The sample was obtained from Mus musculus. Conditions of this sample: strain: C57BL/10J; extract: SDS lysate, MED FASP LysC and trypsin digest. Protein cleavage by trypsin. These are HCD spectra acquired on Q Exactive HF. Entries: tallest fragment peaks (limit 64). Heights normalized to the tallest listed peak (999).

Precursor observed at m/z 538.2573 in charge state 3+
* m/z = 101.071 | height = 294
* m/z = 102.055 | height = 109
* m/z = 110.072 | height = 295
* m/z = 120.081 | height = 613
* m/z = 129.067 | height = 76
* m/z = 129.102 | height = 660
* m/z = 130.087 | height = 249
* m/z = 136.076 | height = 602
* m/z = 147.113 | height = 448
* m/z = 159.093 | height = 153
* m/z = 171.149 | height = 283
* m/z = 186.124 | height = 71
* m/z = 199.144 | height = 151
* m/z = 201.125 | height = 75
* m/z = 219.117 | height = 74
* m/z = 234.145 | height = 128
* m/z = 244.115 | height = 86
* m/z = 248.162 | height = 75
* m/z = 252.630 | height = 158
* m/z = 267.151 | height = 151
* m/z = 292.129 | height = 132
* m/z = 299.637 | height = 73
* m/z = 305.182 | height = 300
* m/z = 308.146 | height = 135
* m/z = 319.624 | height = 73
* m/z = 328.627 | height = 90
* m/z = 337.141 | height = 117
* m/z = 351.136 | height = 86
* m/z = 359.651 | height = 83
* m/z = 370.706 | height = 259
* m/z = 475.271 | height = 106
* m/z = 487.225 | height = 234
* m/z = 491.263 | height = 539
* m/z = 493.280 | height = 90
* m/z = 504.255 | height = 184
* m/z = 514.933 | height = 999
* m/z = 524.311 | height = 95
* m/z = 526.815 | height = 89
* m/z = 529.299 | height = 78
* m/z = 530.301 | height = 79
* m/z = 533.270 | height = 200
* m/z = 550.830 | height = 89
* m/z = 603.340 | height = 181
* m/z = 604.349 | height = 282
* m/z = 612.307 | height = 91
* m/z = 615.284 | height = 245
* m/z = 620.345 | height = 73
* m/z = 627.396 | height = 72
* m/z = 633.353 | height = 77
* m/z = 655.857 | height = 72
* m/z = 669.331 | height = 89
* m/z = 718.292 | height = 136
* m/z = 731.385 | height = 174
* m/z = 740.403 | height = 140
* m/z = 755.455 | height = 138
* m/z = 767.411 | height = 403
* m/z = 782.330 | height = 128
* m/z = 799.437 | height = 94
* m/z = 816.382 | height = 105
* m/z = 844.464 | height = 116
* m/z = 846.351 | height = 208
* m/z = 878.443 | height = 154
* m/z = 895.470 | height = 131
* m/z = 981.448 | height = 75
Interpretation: TRDNQCQYIWGTK (confidence 0.99)
Modified residues: none | Theoretical neutral mass: 1611.7464 Da | Backbone bonds with an ion: 9 of 12 | Order not shown by the fragments: T1-N4
Peak labels: 147.113 = y(1); 248.162 = y(2); 305.182 = y(3); 491.263 = y(4); 604.349 = y(5); 767.411 = y(6); 895.470 = y(7); 487.225 = b(4); 244.115 = b(4)++; 615.284 = b(5); 308.146 = b(5)++; 718.292 = b(6); 359.651 = b(6)++; 846.351 = b(7); 129.102 = y(1)-H2O; 130.087 = y(1)-NH3; 878.443 = y(7)-NH3; 981.448 = y(8)-NH3; 299.637 = b(5)-NH3++; 351.136 = b(6)-NH3++; 101.071 = imm. Q; 136.076 = imm. Y; 159.093 = imm. W